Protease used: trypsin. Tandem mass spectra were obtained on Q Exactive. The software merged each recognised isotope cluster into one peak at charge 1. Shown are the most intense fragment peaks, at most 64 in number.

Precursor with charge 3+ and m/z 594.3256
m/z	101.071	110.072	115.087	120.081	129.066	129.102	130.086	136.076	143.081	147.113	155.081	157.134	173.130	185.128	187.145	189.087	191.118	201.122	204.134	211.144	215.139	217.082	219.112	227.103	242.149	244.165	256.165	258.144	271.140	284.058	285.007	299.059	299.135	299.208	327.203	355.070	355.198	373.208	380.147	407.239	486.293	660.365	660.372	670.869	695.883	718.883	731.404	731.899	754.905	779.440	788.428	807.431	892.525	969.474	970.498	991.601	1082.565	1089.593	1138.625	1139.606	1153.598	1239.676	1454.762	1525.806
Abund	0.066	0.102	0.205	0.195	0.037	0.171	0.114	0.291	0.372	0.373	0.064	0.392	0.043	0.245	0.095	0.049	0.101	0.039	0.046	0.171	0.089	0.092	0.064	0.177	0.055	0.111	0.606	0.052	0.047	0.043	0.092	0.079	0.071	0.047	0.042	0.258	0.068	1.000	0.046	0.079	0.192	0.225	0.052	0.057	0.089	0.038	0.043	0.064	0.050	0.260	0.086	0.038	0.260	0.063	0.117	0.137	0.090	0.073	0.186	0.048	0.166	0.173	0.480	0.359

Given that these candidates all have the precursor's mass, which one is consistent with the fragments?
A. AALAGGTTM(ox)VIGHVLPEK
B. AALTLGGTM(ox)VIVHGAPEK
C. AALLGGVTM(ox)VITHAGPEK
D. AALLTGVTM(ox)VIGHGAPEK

A: AALAGGTTM(ox)VIGHVLPEK.

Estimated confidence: 99%
Labelled peaks:
internal-AG-CO: 101.071
immonium H: 110.072
a2: 115.087
internal-AG: 129.066
y1-H2O: 129.102
y1-NH3: 130.086
b2: 143.081
y1: 147.113
internal-AL-CO: 157.134
internal-AL: 185.128
internal-LP: 211.144
internal-PE: 227.103
internal-LAG: 242.149
b3: 256.165
y2-H2O: 258.144
a4: 299.208
b4: 327.203
y3-H2O: 355.198
y3: 373.208
internal-VIGH: 407.239
y4: 486.293
y12++: 670.869
b15-H2O++: 695.883
y14-H2O++: 718.883
y7: 779.440
y8: 892.525
y9: 991.601
y10: 1138.625
y11: 1239.676
y14: 1454.762
y15: 1525.806